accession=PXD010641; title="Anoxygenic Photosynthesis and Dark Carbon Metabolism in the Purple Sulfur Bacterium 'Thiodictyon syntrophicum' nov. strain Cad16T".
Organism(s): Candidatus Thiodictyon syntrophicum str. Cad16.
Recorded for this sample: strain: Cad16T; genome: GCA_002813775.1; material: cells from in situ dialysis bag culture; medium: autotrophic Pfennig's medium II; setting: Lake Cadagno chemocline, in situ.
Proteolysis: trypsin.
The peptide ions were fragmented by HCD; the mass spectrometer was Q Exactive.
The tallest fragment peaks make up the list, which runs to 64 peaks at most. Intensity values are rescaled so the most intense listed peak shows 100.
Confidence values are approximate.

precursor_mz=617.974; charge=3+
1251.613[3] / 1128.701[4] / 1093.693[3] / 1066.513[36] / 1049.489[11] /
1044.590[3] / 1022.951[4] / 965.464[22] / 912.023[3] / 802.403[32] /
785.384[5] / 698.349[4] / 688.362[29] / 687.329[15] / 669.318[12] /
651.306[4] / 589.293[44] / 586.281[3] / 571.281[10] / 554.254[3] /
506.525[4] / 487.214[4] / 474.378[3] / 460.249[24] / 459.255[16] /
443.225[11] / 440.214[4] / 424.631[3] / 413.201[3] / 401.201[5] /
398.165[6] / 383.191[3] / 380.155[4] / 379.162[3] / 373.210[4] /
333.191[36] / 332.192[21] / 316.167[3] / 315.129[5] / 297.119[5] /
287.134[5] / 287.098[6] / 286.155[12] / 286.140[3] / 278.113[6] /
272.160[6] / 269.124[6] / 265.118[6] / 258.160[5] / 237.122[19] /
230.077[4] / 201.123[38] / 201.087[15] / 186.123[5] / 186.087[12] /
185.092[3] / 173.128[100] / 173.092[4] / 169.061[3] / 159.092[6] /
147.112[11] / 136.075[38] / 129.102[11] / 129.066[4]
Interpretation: SLAEGQTVTYNVEQGQK
Match confidence: 99%
Modifications: none
Formula: C78H126N22O30
Matched intensity: 78%
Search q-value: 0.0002
Taxon: Candidatus Thiodictyon
Identified fragments: 129.10 y(1)-H2O, 136.08 imm Y, 147.11 y(1), 173.09 int AE-CO, 173.13 a(2), 186.09 int GQ, 201.09 int AE, 201.12 b(2), 237.12 int TY-CO, 265.12 int TY, 269.12 int GQT-H2O, 272.16 b(3), 278.11 int YN, 287.13 int GQT, 297.12 int EGQ-H2O, 315.13 int EGQ, 332.19 y(3), 373.21 a(4), 379.16 int TYN, 383.19 b(4)-H2O, 401.20 b(4), 440.21 b(5)-H2O, 443.23 y(4)-NH3, 460.25 y(4), 571.28 y(5)-H2O, 586.28 b(6), 589.29 y(5), 669.32 b(7)-H2O, 687.33 b(7), 688.36 y(6), 785.38 y(7)-NH3, 802.40 y(7), 965.46 y(8), 1049.49 y(9)-NH3, 1066.51 y(9)